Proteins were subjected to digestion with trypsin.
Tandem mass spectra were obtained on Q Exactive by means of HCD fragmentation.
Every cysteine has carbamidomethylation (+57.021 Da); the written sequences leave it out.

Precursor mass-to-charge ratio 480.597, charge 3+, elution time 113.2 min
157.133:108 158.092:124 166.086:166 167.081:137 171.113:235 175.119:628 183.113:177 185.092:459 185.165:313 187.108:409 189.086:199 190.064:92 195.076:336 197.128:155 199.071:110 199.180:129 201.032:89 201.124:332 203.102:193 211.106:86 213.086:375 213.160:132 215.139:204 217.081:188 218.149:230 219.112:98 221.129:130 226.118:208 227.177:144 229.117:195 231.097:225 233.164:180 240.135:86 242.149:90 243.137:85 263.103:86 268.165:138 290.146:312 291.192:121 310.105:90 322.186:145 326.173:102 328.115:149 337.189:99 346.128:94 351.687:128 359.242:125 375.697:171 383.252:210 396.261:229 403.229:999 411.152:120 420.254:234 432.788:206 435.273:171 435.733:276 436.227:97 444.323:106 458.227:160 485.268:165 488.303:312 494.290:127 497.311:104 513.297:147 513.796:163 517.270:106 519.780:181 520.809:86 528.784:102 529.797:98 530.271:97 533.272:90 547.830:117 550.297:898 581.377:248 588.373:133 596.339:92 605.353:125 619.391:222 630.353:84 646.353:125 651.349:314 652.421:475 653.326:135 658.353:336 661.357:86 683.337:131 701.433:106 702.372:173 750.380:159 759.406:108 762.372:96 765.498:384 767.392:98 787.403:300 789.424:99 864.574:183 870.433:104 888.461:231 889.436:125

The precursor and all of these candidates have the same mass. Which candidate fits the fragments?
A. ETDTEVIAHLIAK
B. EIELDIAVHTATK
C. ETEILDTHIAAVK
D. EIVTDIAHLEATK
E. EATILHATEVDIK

Answer: A

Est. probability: 99%
Assignments: 201.124 -> y2-NH3, 203.102 -> a2, 213.086 -> b2-H2O, 218.149 -> y2, 231.097 -> b2, 291.192 -> y5(2+), 322.186 -> internal IAH, 328.115 -> b3-H2O, 346.128 -> b3, 383.252 -> y7(2+), 432.788 -> y8(2+), 435.273 -> internal IAHL, 444.323 -> y4, 488.303 -> y9-H2O(2+), 497.311 -> y9(2+), 547.830 -> y10(2+), 581.377 -> y5, 596.339 -> y11-H2O(2+), 605.353 -> y11(2+), 652.421 -> y6, 765.498 -> y7, 864.574 -> y8